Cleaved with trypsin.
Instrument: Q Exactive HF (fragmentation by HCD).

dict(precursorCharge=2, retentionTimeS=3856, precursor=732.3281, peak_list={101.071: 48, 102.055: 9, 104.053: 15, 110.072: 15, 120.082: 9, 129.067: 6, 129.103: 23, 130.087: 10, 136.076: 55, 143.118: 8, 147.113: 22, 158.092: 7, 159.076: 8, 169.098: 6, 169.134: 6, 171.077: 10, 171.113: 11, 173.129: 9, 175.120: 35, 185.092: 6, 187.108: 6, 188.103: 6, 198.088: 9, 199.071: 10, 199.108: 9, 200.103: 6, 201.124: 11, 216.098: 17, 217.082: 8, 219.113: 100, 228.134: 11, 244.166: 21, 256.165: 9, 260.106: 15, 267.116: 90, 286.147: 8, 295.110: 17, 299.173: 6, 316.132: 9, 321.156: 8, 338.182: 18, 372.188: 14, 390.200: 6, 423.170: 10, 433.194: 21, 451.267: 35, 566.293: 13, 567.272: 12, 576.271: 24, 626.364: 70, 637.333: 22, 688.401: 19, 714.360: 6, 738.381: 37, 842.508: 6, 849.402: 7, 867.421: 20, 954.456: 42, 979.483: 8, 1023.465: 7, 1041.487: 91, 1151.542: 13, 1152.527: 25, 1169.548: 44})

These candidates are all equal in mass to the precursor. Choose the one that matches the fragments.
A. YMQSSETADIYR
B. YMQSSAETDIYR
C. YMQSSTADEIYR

A, that is, YMQSSETADIYR. Matches among the b and y ions: 12 for A, 10 for B and 9 for C.

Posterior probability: 99%
Peak identities: 101.071: immonium Q, 102.055: immonium E, 104.053: immonium M, 136.076: immonium Y, 158.092: y1-NH3, 175.120: y1, 188.103: internal-QS-CO, 198.088: internal-QS-H2O, 199.071: internal-SE-H2O, 216.098: internal-QS, 217.082: internal-SE, 260.106: internal-MQ, 267.116: a2, 295.110: b2, 321.156: y2-NH3, 338.182: y2, 423.170: b3, 451.267: y3, 566.293: y4, 576.271: y10-H2O++, 637.333: y5, 738.381: y6, 849.402: y7-H2O, 867.421: y7, 954.456: y8, 1023.465: y9-H2O, 1041.487: y9, 1151.542: y10-H2O, 1152.527: y10-NH3, 1169.548: y10